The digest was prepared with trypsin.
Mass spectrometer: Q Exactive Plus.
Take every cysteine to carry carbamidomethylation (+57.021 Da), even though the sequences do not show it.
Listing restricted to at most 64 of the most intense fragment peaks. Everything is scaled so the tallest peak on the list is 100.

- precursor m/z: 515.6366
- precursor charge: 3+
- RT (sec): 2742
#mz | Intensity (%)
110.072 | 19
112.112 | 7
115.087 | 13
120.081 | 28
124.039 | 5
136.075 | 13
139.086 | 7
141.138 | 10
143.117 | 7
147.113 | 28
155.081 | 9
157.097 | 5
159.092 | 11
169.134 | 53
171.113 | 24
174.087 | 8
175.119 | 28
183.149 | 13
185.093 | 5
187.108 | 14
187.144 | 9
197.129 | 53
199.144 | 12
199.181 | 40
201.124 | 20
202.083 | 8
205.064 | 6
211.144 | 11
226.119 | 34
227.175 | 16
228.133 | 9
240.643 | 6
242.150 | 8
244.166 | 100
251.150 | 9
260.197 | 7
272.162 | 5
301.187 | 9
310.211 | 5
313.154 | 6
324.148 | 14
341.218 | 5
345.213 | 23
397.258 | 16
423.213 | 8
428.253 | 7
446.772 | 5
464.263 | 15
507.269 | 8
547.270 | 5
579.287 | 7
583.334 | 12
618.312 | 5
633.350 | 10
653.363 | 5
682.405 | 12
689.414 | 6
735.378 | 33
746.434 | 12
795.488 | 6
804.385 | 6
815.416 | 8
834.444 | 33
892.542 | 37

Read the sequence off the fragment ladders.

Precursor: m/z 515.6366; charge: 3+; neutral mass: 1543.888 Da.

y ladder, read from the C-terminal end, beginning with water plus a proton (19.018):
y1 147.113: +128.095 = K
y2 260.197: +113.084 = L/I
y3 397.258: +137.061 = H
y4 583.334: +186.076 = W
y5 682.405: +99.071 = V
y6 795.488: +113.083 = L/I
y7 892.542: +97.054 = P
What is left from the last y ion to MH+: 652.35 = a gap that this step does not resolve

From the N-terminus, the b series, with one proton (1.007) as its origin:
b2 227.175: +226.168 = maybe L/I + L/I
b3 341.218: +114.043 = N
b4 428.253: +87.035 = S
b6 653.363: +225.110 = maybe P + Q; order not shown

Putting the steps together: {226.168}NS{225.110}PLVWHLK. This is not a full sequence. L = Leu or Ile.

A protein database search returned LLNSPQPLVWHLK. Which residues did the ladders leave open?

The gap of 226.168 is LL, calculated 226.168.
The gap of 225.110 is PQ, calculated 225.111.
Whole peptide: calculated 1543.887 Da, measured 1543.888.

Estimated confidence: 99%
Fragment assignments: 110.072 -> immonium H, 147.113 -> y1, 159.092 -> immonium W, 199.181 -> a2, 227.175 -> b2, 260.197 -> y2, 310.211 -> internal-PLV, 313.154 -> internal-SPQ, 341.218 -> b3, 397.258 -> y3, 423.213 -> internal-VWH, 428.253 -> b4, 446.772 -> y7^2+, 583.334 -> y4, 633.350 -> internal-PLVWH, 653.363 -> b6, 682.405 -> y5, 746.434 -> internal-PLVWHL, 795.488 -> y6, 892.542 -> y7